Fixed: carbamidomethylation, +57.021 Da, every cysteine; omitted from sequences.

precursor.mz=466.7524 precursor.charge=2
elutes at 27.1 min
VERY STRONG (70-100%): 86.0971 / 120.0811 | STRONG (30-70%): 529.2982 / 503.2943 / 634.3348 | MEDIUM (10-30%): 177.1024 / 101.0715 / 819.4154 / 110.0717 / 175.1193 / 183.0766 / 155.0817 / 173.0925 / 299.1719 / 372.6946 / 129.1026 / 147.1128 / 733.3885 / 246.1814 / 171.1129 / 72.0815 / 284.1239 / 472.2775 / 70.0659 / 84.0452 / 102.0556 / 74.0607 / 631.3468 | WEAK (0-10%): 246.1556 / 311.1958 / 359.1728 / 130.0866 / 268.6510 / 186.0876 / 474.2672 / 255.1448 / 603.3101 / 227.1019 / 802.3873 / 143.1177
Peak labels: 175.1193 is y1+; 246.1556 is y2+; 503.2943 is y5+; 634.3348 is y6+; 819.4154 is y8+; 171.1129 is b2+; 299.1719 is b3+; 372.6946 is y7-H2O++; 802.3873 is y8-NH3+; 143.1177 is a2+; 84.0452 is immonium Q-NH3; 86.0971 is immonium L/I; 101.0715 is immonium Q
Proposed peptide: IGQMGSLAR, probability 99%
PTMs: none
Elemental formula: C38H69N13O12S
Calculated mass: 931.4909 Da
Mass error: -0.7 ppm
Bonds covered: 6 of 8
Neutral mass: 931.490 Da
Residues the ladder does not order: G5-L7

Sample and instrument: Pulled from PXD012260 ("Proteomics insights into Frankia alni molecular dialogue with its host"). In terms of species, the sample is from Frankia alni ACN14a. For digestion, trypsin was used. Source instrument: Q Exactive.